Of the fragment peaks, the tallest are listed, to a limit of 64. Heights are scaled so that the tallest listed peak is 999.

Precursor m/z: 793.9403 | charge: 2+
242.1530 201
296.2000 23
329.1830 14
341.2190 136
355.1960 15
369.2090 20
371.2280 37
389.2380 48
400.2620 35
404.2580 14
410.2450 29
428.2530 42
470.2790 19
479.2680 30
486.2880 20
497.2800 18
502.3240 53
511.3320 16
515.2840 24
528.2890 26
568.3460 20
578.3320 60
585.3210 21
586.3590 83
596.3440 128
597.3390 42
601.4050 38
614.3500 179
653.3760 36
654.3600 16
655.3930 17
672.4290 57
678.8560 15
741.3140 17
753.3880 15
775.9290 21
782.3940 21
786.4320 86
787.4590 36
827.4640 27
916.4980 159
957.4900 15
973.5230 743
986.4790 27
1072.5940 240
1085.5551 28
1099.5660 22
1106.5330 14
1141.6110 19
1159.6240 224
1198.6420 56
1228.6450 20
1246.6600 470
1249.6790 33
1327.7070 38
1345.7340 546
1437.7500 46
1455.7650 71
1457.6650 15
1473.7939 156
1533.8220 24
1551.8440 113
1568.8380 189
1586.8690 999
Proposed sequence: LQVSSVGEDAVIELK
Est. probability: 99%
Close rivals: none
Modified residues: none; Calculated mass: 1585.8563 Da; Mass error: +6.1 ppm; Neutral mass: 1585.866 Da; Order taken from the database: E13-K15
Identified fragments: 1586.87 prec; 973.52 y9; 1345.73 y13; 1246.66 y12; 1072.59 y10; 1159.62 y11; 242.15 b2; 614.35 b6; 916.50 y8; 1473.79 y14; 341.22 b3; 596.34 b6-H2O; 586.36 a6; 1455.77 y14-H2O; 672.43 y6; 1198.64 b12; 502.32 y4; 389.24 y3; 428.25 b4; 1327.71 y13-H2O; 371.23 y3-H2O; 787.46 y7; 410.25 b4-H2O; 1085.56 b11; 986.48 b10; 528.29 y10-NH3++; 515.28 b5; 782.39 b8-H2O; 1228.65 y12-H2O; 1141.61 y11-H2O; 497.28 b5-H2O; 655.39 y6-NH3

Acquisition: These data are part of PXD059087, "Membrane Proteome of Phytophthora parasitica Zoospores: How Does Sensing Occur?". Taxon: Phytophthora nicotianae. Experimental condition: material: zoospore flagella membrane fraction; time: zoospore stage; medium: V8 liquid medium, then 2% water agar for 7 days, zoospores released in water; extract: membrane-enriched (Mem-PER), SDS-PAGE gel band in-gel tryptic digest. Proteins were proteolysed with trypsin. For these measurements the instrument was timsTOF Pro.